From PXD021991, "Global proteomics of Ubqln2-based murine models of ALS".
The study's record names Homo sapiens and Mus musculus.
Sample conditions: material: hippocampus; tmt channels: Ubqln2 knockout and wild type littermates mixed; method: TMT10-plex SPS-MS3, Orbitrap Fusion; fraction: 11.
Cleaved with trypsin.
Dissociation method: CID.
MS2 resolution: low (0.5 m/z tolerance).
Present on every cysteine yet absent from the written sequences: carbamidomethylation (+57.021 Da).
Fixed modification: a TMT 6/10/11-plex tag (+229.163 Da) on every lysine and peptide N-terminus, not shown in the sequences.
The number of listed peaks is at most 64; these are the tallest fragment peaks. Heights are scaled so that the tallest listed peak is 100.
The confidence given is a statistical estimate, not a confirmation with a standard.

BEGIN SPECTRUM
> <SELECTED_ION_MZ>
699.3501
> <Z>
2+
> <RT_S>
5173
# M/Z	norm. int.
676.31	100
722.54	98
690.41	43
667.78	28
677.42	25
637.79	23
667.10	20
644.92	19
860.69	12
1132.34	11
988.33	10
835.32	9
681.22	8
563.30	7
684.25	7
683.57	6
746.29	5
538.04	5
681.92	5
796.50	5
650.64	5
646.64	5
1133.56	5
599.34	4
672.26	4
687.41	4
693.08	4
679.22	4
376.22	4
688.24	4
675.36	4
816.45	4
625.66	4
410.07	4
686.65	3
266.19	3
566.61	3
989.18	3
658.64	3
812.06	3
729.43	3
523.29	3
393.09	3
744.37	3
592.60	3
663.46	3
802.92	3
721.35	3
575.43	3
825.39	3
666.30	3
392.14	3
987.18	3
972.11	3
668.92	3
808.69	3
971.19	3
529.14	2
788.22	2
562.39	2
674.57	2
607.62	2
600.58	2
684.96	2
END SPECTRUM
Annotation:
y2+	266.19
y4+	410.07
y5+	538.04
y7+	722.54
y8+	835.32
b3+	563.30
b4+	676.31
b6+	860.69
b9+	1132.34
y4-H2O+	392.14
b7+ or y10-NH3+	988.33
precursor-H2O++	690.41
b4+ isotope	677.42
Candidates:
* YGLLPSQGSCS: 99%
Mods: only the fixed ones; Formula: C57[13C]4H97N14[15N]O20S; Theoretical neutral mass: 1396.6860 Da; Error: -0.2 ppm; Explained intensity: 56%; Bond coverage: 5 of 10; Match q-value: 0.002; Protein match: Threonylcarbamoyl-AMP synthase (Yrdc, Q3U5F4); Position in protein: 270-280; Measured neutral mass: 1396.686 Da; Stretches of unproven order: Y1-L3, P5-S6, G8-S9, C10-S11